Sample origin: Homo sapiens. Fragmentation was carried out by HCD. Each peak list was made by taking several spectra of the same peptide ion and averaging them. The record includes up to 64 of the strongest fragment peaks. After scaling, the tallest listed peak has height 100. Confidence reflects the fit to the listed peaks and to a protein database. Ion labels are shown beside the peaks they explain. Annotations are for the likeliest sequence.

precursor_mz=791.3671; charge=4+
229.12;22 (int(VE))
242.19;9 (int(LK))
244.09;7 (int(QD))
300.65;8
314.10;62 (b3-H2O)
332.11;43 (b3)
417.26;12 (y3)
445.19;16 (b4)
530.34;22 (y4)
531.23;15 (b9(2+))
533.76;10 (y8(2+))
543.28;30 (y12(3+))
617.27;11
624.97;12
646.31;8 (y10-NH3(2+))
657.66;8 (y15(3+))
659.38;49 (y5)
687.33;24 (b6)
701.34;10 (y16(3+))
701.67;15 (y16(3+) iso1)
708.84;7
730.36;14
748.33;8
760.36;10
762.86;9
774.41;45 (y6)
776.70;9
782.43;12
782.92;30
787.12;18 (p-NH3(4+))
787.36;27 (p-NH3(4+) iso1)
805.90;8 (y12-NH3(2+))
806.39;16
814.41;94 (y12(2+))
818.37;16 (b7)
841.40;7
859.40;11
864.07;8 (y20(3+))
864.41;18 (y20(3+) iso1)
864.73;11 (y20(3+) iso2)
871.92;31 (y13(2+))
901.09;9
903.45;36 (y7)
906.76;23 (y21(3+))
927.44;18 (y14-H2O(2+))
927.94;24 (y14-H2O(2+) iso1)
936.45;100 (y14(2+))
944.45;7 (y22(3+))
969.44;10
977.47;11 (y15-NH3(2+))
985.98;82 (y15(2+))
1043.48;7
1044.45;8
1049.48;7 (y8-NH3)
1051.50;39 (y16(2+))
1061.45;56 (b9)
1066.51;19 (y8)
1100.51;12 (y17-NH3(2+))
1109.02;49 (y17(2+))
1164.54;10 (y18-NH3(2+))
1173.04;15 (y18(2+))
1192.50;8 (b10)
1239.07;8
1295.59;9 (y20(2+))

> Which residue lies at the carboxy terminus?
Residue: arginine (R).

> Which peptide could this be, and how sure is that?
DSELKNMQDMVEDYRNKYEDEINKR - 0.99

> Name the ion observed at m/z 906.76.
The ion y21(3+) accounts for m/z 906.76: the last 21 residues (KNMQDMVEDYRNKYEDEINKR), charge 3+.

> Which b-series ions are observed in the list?
b3, b4, b6, b7, b9 and b10.

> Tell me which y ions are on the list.
y3, y4, y5, y6, y7, y8, y12, y13, y14, y15, y16, y17, y18, y20, y21 and y22.

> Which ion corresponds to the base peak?
The annotation at m/z 936.45 is y14(2+), which stands for the last 14 residues (EDYRNKYEDEINKR), charge 2+.